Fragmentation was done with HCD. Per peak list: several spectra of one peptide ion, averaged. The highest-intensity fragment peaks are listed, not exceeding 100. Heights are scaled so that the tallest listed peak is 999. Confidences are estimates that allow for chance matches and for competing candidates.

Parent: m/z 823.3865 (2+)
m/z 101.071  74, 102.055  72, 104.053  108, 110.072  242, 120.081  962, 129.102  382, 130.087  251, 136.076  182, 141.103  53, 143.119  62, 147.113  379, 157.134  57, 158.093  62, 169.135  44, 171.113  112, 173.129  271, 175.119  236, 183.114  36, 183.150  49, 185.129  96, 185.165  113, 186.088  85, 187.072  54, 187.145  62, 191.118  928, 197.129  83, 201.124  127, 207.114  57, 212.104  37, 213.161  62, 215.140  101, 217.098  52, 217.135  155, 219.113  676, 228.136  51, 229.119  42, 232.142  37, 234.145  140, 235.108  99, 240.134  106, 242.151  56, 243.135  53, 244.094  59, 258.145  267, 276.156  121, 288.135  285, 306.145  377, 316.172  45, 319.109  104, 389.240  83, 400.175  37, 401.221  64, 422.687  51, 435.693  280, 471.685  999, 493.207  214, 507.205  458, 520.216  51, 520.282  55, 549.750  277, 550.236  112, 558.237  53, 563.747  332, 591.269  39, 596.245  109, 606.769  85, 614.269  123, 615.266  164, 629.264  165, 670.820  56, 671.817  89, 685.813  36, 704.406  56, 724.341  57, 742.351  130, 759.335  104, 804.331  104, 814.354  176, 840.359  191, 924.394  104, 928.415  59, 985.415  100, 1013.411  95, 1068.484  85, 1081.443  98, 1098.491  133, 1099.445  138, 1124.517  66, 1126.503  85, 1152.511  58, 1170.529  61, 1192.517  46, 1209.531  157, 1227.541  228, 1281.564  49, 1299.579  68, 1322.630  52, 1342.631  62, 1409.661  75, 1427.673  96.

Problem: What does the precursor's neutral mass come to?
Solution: 1644.758 Da, from (m/z − 1.00728) × 2.

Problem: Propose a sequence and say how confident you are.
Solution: AFSIGGGQADALMLEK, carrying a potassium ion in place of a proton (+37.956 Da) at an undetermined site
Conf.: 0.99

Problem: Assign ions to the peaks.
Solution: 147.113 y1; 276.156 y2; 389.240 y3; 520.282 y4; 704.406 y6; 928.415 y8; 1170.529 y11; 1227.541 y12; 614.269 y12^2; 670.820 y13^2; 1427.673 y14; 219.113 b2; 306.145 b3; 1013.411 b11; 1126.503 b12; 129.102 y1-H2O; 130.087 y1-NH3; 258.145 y2-H2O; 840.359 y7-NH3; 1152.511 y11-H2O; 1209.531 y12-H2O; 1322.630 y13-H2O; 1409.661 y14-H2O; 288.135 b3-H2O; 401.221 b4-H2O; 191.118 a2; 985.415 a11; 1098.491 a12; 143.119 int IG-CO; 157.134 int AL-CO; 158.093 int GQ-CO; 171.113 int IG; 173.129 int SI-CO; 183.114 int SI-H2O; 185.129 int AL; 186.088 int GQ; 201.124 int SI; 207.114 int FS-CO; 215.140 int LE-CO; 217.098 int FS-H2O; 228.136 int IGG; 235.108 int FS; 243.135 int LE; 316.172 int ALM; 101.071 Imm-Q; 102.055 Imm-E; 104.053 Imm-M; 120.081 Imm-F